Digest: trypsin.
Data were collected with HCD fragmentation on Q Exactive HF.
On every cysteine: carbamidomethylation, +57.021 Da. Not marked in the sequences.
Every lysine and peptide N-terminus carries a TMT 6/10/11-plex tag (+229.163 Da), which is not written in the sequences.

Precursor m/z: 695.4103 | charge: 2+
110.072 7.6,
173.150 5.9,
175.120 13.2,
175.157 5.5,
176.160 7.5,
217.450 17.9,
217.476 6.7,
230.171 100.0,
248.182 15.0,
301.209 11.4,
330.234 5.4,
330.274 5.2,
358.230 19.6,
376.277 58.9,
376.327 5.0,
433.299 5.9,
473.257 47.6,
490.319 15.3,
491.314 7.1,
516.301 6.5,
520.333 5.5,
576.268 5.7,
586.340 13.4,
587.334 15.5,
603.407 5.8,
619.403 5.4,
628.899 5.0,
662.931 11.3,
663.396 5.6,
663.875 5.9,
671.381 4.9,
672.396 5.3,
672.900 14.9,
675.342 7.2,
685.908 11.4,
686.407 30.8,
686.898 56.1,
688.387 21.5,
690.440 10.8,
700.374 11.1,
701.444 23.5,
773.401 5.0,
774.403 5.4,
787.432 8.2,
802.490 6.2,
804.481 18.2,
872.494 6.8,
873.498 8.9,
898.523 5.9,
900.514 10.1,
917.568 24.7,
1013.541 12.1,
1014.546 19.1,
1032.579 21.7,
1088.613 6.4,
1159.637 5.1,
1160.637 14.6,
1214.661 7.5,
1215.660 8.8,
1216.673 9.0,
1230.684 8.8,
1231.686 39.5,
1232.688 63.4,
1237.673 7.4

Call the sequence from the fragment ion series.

The neutral mass calculated from the precursor m/z 695.4103 and charge 2+ is 1388.806 Da.

y ladder as read from the C-terminus, with water plus a proton (19.018) as the base:
y1 376.277: +357.259 = K(+229.16)
y2 490.319: +114.042 = N
y3 603.407: +113.088 = L/I
y4 690.440: +87.033 = S
y5 804.481: +114.041 = N
y6 917.568: +113.087 = L/I
y7 1032.579: +115.011 = D
Whole peptide (MH+) minus the last y ion: 357.23 = Q with the terminal +229.16

b series (read from the N-terminus; start 1.007, a proton):
b1 358.230: +357.223 = Q with the terminal +229.16
b2 473.257: +115.027 = D
b3 586.340: +113.083 = L/I
b4 700.374: +114.034 = N
b(n) 1014.546: +314.172 = a gap, not read here
Taking water and the last b ion from MH+ leaves 357.26 = K(+229.16)

Spectrum assigned to QDINSLNK (calc. 1388.803 Da). The mass differences alone cannot distinguish L from I.

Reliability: near certain, 99%
Assignments: 230.171 [cleaved tag], 330.234 [a1+], 358.230 [b1+], 376.277 [y1+], 473.257 [b2+], 490.319 [y2+], 586.340 [b3+], 603.407 [y3+], 686.407 [parent-H2O++], 686.898 [parent-NH3++], 690.440 [y4+], 700.374 [b4+], 804.481 [y5+], 900.514 [b6+], 917.568 [y6+], 1014.546 [b7+], 1032.579 [y7+]